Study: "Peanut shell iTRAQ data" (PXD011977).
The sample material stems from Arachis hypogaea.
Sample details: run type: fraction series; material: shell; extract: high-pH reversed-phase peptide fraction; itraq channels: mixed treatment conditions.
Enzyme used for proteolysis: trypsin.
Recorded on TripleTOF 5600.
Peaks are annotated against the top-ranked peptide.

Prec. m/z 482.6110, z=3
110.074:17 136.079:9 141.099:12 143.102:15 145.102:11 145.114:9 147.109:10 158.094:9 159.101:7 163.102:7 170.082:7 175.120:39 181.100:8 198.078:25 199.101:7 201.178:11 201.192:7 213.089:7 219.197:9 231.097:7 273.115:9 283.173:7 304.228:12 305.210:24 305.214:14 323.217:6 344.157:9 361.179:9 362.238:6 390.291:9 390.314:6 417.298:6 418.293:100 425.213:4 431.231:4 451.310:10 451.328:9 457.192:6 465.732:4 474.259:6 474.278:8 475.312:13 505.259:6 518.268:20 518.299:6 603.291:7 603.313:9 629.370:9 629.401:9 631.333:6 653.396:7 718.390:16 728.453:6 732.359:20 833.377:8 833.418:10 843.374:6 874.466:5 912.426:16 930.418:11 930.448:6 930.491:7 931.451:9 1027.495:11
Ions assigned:
158.094	y1-NH3
175.120	y1
273.115	int(SAN)
305.210	tag ion
390.291	a1
418.293	b1
431.231	y4
475.312	b2
518.268	y5
718.390	y7
728.453	b5
874.466	y9
Candidates, best first:
#1 [iTRAQ8plex]-IGPGVSISANAR - confident, 99%
Formula: C55[13C]7H108N19[15N]O19; Theoretical neutral mass: 1444.8305 Da; Cleavages seen: 7 of 11; Protein match: Uncharacterized protein (Ahy_A05g022374, A0A445D0L3); Species: Arachis hypogaea; Neutral mass: 1444.811 Da; Stretches of unproven order: G4-V5, S6-I7, A9-A11
Likely co-fragmented peptide: [iTRAQ8plex]-IPPTEEIADR, 3+, precursor 482.27. Ions: y3 361.179, y4 474.259, y8 930.448, y9 1027.495